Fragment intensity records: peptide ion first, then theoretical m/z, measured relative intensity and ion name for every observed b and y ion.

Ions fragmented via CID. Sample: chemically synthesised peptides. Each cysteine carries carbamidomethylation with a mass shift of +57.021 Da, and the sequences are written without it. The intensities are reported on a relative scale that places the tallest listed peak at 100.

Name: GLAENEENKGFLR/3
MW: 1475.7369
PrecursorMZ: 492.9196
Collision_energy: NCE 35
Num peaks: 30
171.1128 47 b2
175.1190 3 y1
218.1394 1 y3^2
242.1499 16 b3
246.6501 1 y4^2
288.2030 4 y2
310.6976 5 y5^2
367.7190 11 y6^2
371.1925 10 b4
432.2403 11 y7^2
435.2714 7 y3
485.2354 2 b5
492.2929 1 y4
493.2329 1 b9^2
496.7616 1 y8^2
521.7437 4 b10^2
553.7831 45 y9^2
595.2778 2 b11^2
614.2780 2 b6
618.3044 100 y10^2
651.8199 1 b12^2
710.3650 1 y12^2
734.4308 1 y6
743.3206 2 b7
857.3635 2 b8
863.4734 1 y7
992.5160 1 y8
1042.4800 1 b10
1106.5588 1 y9
1189.5483 1 b11

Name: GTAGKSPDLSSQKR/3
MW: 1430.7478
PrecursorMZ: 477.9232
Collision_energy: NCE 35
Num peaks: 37
152.1106 1 y2^2
159.0764 6 b2
175.1190 9 y1
208.1186 1 b5^2
216.1399 1 y3^2
230.1135 1 b3
251.6346 1 b6^2
259.6559 9 y4^2
287.1350 2 b4
300.1610 2 b7^2
359.7140 3 y6^2
414.2165 5 b9^2
415.2299 7 b5
431.2725 14 y3
457.7325 14 b10^2
501.2485 3 b11^2
502.2620 7 b6
509.2698 70 y9^2
518.3045 39 y4
565.2778 3 b12^2
573.3173 12 y10^2
599.3148 1 b7
601.8280 64 y11^2
605.3365 51 y5
629.3253 5 b13^2
637.3466 100 y12^2
687.8704 1 y13^2
714.3417 72 b8
718.4206 13 y6
827.4258 7 b9
833.4476 3 y7
914.4578 1 b10
930.5003 10 y8
1001.4898 1 b11
1017.5323 4 y9
1129.5483 1 b12
1145.6273 1 y10

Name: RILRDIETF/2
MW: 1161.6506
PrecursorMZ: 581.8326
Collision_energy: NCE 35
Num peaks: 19
166.0863 5 y1
267.1339 15 y2
270.1924 12 b2
327.7059 86 b5^2
383.2765 8 b3
384.2480 7 b6^2
396.1765 2 y3
447.2400 1 y7^2
448.7693 55 b7^2
499.2931 100 b8^2
503.7820 4 y8^2
539.3776 7 b4
624.2875 1 y5
654.4045 10 b5
780.3887 4 y6
893.4727 5 y7
896.5312 3 b7
997.5789 7 b8
1006.5568 7 y8